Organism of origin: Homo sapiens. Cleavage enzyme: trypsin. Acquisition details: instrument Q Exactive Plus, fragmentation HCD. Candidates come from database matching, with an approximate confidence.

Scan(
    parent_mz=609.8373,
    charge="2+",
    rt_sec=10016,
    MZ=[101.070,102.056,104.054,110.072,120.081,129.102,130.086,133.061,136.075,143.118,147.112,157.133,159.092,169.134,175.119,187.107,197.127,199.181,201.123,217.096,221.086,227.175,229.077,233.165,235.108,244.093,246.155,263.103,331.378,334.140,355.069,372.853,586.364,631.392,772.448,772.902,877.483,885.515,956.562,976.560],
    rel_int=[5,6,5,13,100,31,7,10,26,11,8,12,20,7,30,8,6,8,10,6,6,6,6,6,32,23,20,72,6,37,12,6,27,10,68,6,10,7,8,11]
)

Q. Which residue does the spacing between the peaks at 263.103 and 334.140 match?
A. Observed 71.037, residue mass 71.037, matched to alanine (A).

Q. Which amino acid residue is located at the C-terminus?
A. Arginine, symbol R.

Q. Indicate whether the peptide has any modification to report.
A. Negative.

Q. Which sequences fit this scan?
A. FDALWQVLAR
Assignment confidence: high, 99%
Not ruled out: none close

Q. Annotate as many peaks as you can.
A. y1 at 175.119, y2 at 246.155, y5 at 586.364, y6 at 772.448, y7 at 885.515, y8 at 956.562, b2 at 263.103, b3 at 334.140, a2 at 235.108, immonium Q at 101.070, immonium F at 120.081, immonium W at 159.092

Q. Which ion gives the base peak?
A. The signal at m/z 120.081 is annotated immonium F: the immonium ion of phenylalanine.

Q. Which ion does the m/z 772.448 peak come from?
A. m/z 772.448 corresponds to y6, i.e. the last 6 residues (WQVLAR), charge 1+.

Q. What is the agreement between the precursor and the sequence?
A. The calculated value is m/z 609.8351, and the resulting error is +3.6 ppm.

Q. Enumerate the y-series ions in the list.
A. y1, y2, y5, y6, y7 and y8.